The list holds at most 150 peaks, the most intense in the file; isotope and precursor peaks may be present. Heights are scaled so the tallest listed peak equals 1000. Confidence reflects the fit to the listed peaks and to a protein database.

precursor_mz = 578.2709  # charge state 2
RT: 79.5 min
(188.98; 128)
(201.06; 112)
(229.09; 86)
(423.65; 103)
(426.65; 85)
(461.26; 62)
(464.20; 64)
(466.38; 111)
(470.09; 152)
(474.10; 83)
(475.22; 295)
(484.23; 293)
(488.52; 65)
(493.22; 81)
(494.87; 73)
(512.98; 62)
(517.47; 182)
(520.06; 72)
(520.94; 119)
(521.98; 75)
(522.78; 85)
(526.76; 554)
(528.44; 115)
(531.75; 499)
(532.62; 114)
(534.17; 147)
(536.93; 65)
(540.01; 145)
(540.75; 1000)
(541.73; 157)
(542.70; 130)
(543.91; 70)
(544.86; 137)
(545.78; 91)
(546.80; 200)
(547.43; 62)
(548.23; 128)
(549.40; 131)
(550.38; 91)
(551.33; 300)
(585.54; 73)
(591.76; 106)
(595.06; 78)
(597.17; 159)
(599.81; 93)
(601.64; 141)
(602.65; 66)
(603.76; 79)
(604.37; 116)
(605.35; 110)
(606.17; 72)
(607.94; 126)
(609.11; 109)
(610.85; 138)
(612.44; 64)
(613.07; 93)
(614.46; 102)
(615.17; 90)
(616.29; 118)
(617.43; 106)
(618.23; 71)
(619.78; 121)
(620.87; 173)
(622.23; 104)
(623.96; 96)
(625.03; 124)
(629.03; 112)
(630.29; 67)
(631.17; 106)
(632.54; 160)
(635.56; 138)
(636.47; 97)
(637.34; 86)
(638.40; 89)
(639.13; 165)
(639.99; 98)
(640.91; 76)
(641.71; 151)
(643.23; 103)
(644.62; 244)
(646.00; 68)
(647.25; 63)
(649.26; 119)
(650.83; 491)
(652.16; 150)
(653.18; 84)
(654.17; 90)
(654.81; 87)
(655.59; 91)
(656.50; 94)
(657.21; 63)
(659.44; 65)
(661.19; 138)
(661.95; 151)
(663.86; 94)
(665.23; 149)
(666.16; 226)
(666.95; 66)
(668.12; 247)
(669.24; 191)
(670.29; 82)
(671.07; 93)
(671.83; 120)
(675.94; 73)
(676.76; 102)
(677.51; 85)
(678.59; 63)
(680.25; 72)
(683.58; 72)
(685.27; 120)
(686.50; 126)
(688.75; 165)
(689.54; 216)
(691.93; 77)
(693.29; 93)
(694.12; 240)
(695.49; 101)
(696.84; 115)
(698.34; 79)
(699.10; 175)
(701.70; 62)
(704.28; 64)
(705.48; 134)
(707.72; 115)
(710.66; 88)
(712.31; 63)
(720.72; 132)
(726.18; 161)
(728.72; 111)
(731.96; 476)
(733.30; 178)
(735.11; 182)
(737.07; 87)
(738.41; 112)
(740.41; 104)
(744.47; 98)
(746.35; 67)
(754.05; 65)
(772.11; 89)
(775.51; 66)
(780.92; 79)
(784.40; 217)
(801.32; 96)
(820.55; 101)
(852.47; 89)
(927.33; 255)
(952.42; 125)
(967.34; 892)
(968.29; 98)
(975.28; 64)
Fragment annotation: y2 +LG 188.98, y6 712.31, y8 +SK 927.33, y8²⁺ 464.20, b2 +DL 229.09, b6 733.30, b8 +SF 967.34, b9²⁺ +L 540.75, a2 201.06, b8+i 968.29
First choice: DLSKC(cam)ESFLG (prob. 0.99)
PTMs: carbamidomethylation on C5
Calculated mass: 1154.5278 Da
Matched intensity: 14%
Source protein: Pheromone-processing carboxypeptidase kex1 (kex1, O60123)
Residues: 255-264
Organism: Schizosaccharomyces pombe
Order not fixed by the main ion series: D1-L2, S3-K4, C5-E6, S7-F8

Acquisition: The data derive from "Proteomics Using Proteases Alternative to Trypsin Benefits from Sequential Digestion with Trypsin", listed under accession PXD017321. The material is from Schizosaccharomyces pombe OY26. The study compares proteases alternative to trypsin (elastase, AspN, GluC, chymotrypsin, proteinase K), alone or in sequential digestion with trypsin, for protein identification and sequence coverage in fission yeast whole cell lysates. The runs deposited here are replicate digests of one lysate with AspN or GluC. Sample conditions: strain: oy26; material: whole cell lysate; extract: in-gel digest with AspN. Cleaved with Asp-N. Fragmentation was carried out by CID, with LTQ Orbitrap Elite as the instrument. Fragment masses are of low resolution, good to about 0.5 m/z.